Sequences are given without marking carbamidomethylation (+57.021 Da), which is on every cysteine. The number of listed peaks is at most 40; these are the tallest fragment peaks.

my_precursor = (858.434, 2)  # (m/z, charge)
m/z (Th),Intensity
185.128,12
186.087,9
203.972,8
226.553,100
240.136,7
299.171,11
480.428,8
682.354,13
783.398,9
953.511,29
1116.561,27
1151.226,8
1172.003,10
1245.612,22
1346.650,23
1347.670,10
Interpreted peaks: 682.354 -> y6, 783.398 -> y7 +T, 953.511 -> y9 +GL, 1116.561 -> y10 +Y, 1245.612 -> y11 +E, 1346.650 -> y12 +T, 185.128 -> b2 +IA, 299.171 -> b3 +N, 186.087 -> AN internal
Leading candidate: IANATEYGLTGSLYSR, 99%
Modified residues: none
Calculated mass: 1714.8526 Da
Matched intensity: 50%
Bonds covered: 8 of 15
Observed mass: 1714.853 Da
Stretches of unproven order: I1-A2, G8-L9, G11-R16

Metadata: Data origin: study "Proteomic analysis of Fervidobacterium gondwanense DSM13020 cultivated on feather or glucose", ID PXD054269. The sample originates from Fervidobacterium gondwanense DSM 13020. The sample: strain: DSM 13020; genome: CP126501. For digestion, trypsin was used. MS instrument: Orbitrap Exploris 480.